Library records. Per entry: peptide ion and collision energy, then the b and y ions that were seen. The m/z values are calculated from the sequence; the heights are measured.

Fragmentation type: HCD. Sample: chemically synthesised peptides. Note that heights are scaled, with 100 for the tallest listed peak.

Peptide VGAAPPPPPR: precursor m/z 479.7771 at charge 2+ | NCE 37
[
(157.097 27) b2,
(175.119 29) y1,
(228.134 49) b3,
(272.172 4) y2,
(282.169 49) y5++,
(299.171 5) b4,
(330.695 39) y6++,
(369.224 16) y3,
(396.224 5) b5,
(466.277 65) y4,
(563.330 71) y5,
(660.383 100) y6,
(731.420 6) y7,
(802.457 3) y8,
(859.478 8) y9
]

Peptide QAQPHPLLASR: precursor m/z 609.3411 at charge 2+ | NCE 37
[
(175.119 38) y1,
(200.103 14) b2,
(262.151 4) y2,
(328.162 11) b3,
(328.708 1) y6++,
(333.188 7) y3,
(397.238 9) y7++,
(445.764 2) y8++,
(446.272 10) y4,
(559.356 8) y5,
(656.409 100) y6,
(793.468 17) y7,
(890.521 67) y8,
(1018.579 5) y9
]

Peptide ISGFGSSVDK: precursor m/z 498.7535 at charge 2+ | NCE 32
[
(147.113 3) y1,
(201.123 26) b2,
(258.145 3) b3,
(262.140 8) y2,
(361.208 5) y3,
(370.185 3) y7++,
(398.695 1) y8++,
(405.213 1) b4,
(442.211 1) y9++,
(448.240 6) y4,
(535.272 7) y5,
(592.294 34) y6,
(739.362 12) y7,
(796.384 70) y8,
(883.416 100) y9
]

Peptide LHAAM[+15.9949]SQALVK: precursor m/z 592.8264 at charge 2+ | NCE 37
[
(147.113 47) y1,
(246.181 19) y2,
(251.150 100) b2,
(322.187 26) b3,
(378.179 13) b7++,
(430.302 13) y4,
(536.284 22) y10++,
(826.388 20) b8,
(934.503 19) y9
]

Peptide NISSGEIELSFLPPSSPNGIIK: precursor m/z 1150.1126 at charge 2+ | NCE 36
[
(228.134 11) b2,
(260.197 7) y2,
(459.220 5) b5,
(588.262 6) b6,
(641.398 28) y6,
(815.462 6) y8,
(912.515 13) y9,
(1009.568 100) y10,
(1122.652 8) y11,
(1356.752 6) y13,
(1841.005 4) y17
]

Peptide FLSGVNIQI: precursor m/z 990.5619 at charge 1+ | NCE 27
[
(260.160 43) y2,
(261.160 13) b2,
(348.192 7) b3,
(373.245 7) y3,
(405.213 13) b4,
(487.287 16) y4,
(504.282 34) b5,
(586.356 3) y5,
(618.325 66) b6,
(730.409 9) y7,
(731.409 100) b7,
(859.467 20) b8
]

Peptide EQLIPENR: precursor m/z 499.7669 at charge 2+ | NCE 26
[
(175.119 1) y1,
(258.108 10) b2,
(258.132 3) y4++,
(289.162 4) y2,
(314.674 1) y5++,
(371.193 13) b3,
(418.204 1) y3,
(435.246 1) y7++,
(484.277 3) b4,
(515.257 100) y4,
(628.341 13) y5,
(741.425 21) y6
]

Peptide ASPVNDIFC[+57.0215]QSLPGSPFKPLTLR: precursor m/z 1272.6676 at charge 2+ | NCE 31
[
(175.119 8) y1,
(256.129 2) b3,
(288.203 2) y2,
(355.198 2) b4,
(389.251 3) y3,
(469.241 1) b5,
(502.335 2) y4,
(584.267 5) b6,
(599.388 41) y5,
(606.859 1) y11++,
(663.401 1) y12++,
(697.352 8) b7,
(727.482 6) y6,
(844.420 6) b8,
(850.961 2) y15++,
(874.551 1) y7,
(924.495 5) y16++,
(971.604 25) y8,
(981.037 7) y17++,
(1004.451 2) b9,
(1038.551 3) y18++,
(1058.636 4) y9,
(1095.572 5) y19++,
(1115.657 5) y10,
(1132.509 3) b10,
(1185.612 2) b22++,
(1193.633 21) y21++,
(1212.710 100) y11,
(1219.541 4) b11,
(1237.149 2) y22++,
(1325.794 12) y12,
(1332.625 3) b12,
(1412.826 17) y13,
(1540.885 8) y14,
(1573.732 1) b15,
(1700.915 11) y15,
(1847.984 11) y16,
(1961.068 2) y17
]

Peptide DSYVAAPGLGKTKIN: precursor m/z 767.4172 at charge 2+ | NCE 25
[
(133.061 3) y1,
(203.066 1) b2,
(246.145 7) y2,
(366.130 34) b3,
(374.240 3) y3,
(464.285 13) y9++,
(465.198 30) b4,
(475.287 4) y4,
(499.803 9) y10++,
(535.322 12) y11++,
(536.235 33) b5,
(580.801 1) b12++,
(584.856 12) y12++,
(603.382 2) y5,
(607.272 37) b6,
(644.848 6) b13++,
(660.404 9) y6,
(666.388 7) y13++,
(701.390 40) b14++,
(704.325 1) b7,
(709.904 8) y14++,
(761.346 1) b8,
(773.488 2) y7,
(830.509 4) y8,
(874.430 3) b9,
(927.562 100) y9,
(931.452 1) b10,
(998.599 22) y10,
(1069.636 26) y11,
(1160.595 3) b12,
(1168.705 4) y12,
(1288.690 4) b13
]

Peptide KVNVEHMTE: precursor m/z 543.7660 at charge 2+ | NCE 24
[
(148.060 34) y1,
(228.171 7) b2,
(249.108 38) y2,
(342.214 3) b3,
(354.195 15) b6++,
(380.149 8) y3,
(419.716 22) b7++,
(441.282 5) b4,
(470.239 100) b8++,
(517.208 6) y4,
(570.325 6) b5,
(646.250 7) y5,
(707.383 22) b6,
(838.424 21) b7,
(859.361 16) y7,
(958.430 14) y8
]

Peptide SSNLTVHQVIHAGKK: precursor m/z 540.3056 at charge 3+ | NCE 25
[
(147.113 5) y1,
(175.071 22) b2,
(270.666 4) y5++,
(289.114 14) b3,
(402.198 8) b4,
(403.266 4) y4,
(440.772 2) y8++,
(483.754 1) b9++,
(503.246 4) b5,
(509.301 25) y9++,
(558.835 22) y10++,
(608.825 5) b11++,
(609.359 88) y11++,
(653.409 4) y6,
(665.901 46) y12++,
(722.923 100) y13++,
(736.902 12) b14++,
(752.478 1) y7,
(766.439 18) y14++,
(880.536 2) y8,
(966.500 2) b9,
(1017.595 2) y9,
(1079.584 1) b10
]

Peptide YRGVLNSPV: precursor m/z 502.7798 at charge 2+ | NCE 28
[
(118.086 1) y1,
(215.139 100) y2,
(295.176 1) b5++,
(302.171 14) y3,
(320.172 2) b2,
(352.198 1) b6++,
(377.193 1) b3,
(395.714 4) b7++,
(416.214 1) y4,
(444.240 3) b8++,
(476.262 7) b4,
(589.346 12) b5,
(703.389 28) b6,
(790.421 79) b7
]

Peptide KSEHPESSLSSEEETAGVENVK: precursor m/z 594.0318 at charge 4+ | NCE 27
[
(147.113 12) y1,
(173.092 3) b3++,
(409.224 4) y8++,
(433.533 3) b12+++,
(482.236 14) b4,
(489.267 53) y4,
(498.243 11) b9++,
(541.759 11) b10++,
(585.275 33) b11++,
(645.357 100) y6,
(649.797 36) b12++,
(714.318 40) b13++,
(716.394 30) y7,
(778.839 30) b14++,
(817.441 23) y8,
(829.363 5) b15++,
(893.392 11) b17++,
(946.484 5) y9
]

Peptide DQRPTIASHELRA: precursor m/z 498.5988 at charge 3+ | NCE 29
[
(200.601 1) b3++,
(244.093 3) b2,
(246.156 2) y2,
(299.651 4) b5++,
(313.174 37) y5++,
(356.193 2) b6++,
(356.690 25) y6++,
(359.240 17) y3,
(391.711 6) b7++,
(392.209 18) y7++,
(400.194 4) b3,
(435.227 3) b8++,
(448.751 2) y8++,
(488.283 36) y4,
(499.275 100) y9++,
(503.757 6) b9++,
(547.801 7) y10++,
(568.278 7) b10++,
(598.294 16) b5,
(624.820 1) b11++,
(625.342 17) y5,
(625.852 2) y11++,
(711.378 12) b6,
(712.374 21) y6,
(782.416 9) b7,
(783.411 14) y7,
(869.448 10) b8,
(896.495 1) y8
]